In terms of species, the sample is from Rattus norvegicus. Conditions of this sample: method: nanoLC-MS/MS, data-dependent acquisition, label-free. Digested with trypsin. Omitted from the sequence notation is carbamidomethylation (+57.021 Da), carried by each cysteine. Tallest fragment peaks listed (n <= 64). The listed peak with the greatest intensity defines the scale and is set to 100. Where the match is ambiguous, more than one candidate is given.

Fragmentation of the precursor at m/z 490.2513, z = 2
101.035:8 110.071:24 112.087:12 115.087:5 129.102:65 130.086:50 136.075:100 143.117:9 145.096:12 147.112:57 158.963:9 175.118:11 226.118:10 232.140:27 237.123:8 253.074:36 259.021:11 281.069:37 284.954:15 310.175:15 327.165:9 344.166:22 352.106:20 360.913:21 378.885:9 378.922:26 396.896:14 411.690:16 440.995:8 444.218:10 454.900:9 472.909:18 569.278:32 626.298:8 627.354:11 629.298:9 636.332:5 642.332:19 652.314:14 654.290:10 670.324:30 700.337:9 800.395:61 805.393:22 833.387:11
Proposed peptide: (carb)-GSRPQTYK, probability 75%
Neutral mass: 978.488 Da
Interpreted peaks: 101.035 (b1); 112.087 (imm. R-NH3); 129.102 (y1-H2O); 130.086 (y1-NH3); 136.075 (imm. Y); 147.112 (y1); 310.175 (y2); 327.165 (int PQT); 344.166 (b3); 569.278 (b5); 636.332 (y5); 642.332 (a6); 652.314 (b6-H2O); 670.324 (b6); 805.393 (a7); 833.387 (b7)